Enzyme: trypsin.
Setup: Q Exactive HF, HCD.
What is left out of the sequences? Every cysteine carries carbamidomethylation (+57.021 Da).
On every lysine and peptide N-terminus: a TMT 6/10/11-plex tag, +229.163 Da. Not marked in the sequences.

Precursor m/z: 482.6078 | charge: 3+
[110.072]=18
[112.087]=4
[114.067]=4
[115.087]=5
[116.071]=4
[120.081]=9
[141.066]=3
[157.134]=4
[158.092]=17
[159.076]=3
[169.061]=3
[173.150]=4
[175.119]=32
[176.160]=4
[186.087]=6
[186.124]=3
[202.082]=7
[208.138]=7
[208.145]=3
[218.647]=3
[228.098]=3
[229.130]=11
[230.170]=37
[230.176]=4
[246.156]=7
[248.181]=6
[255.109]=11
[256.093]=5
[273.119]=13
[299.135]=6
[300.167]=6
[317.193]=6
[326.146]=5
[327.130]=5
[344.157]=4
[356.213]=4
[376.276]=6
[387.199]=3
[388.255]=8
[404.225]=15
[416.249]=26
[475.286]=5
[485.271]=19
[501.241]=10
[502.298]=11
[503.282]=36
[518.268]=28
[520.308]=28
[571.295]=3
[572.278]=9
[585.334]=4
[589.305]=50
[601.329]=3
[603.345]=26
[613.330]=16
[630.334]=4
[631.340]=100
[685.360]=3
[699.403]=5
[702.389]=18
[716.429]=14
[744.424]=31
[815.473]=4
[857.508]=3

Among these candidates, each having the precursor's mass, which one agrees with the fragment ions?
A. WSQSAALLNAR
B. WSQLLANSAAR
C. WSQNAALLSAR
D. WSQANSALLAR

The answer is B, WSQLLANSAAR.

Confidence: 99%
Assigned peaks: 175.119 y1+ +R | 246.156 y2+ +A | 317.193 y3+ +A | 404.225 y4+ +S | 518.268 y5+ +N | 589.305 y6+ +A | 702.389 y7+ +L | 815.473 y8+ +L | 416.249 b1+ +W | 503.282 b2+ +S | 631.340 b3+ +Q | 744.424 b4+ +L | 857.508 b5+ +L | 158.092 y1-NH3+ | 229.130 y2-NH3+ | 300.167 y3-NH3+ | 387.199 y4-NH3+ | 501.241 y5-NH3+ | 571.295 y6-H2O+ | 572.278 y6-NH3+ | 685.360 y7-NH3+ | 485.271 b2-H2O+ | 613.330 b3-H2O+ | 388.255 a1+ | 475.286 a2+ | 603.345 a3+ | 716.429 a4+ | 141.066 SA-H2O internal | 159.076 SA internal | 186.087 AN internal | 202.082 NS internal | 255.109 ANS-H2O internal | 273.119 ANS internal | 344.157 ANSA internal | 112.087 R-NH3 immonium | 230.170 whole tag